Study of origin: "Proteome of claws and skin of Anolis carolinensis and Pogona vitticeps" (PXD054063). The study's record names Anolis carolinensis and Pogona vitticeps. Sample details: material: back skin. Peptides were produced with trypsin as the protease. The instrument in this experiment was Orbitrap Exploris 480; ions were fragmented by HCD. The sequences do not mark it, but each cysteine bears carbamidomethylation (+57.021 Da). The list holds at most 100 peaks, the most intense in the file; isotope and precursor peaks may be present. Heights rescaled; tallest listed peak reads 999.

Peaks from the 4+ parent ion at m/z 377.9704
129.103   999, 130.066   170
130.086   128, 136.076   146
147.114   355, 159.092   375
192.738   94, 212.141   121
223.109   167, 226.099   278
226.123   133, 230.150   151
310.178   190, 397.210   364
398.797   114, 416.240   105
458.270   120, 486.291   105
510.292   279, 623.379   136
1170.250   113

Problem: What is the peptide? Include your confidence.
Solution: TKIDWNKILSYK
Conf.: firm

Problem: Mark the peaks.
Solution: 147.114 is y_1, 310.178 is y_2, 397.210 is y_3, 510.292 is y_4, 623.379 is y_5, 230.150 is b_2, 458.270 is b_4, 129.103 is y_1-H2O, 130.086 is y_1-NH3, 212.141 is b_2-H2O, 136.076 is imm Y, 159.092 is imm W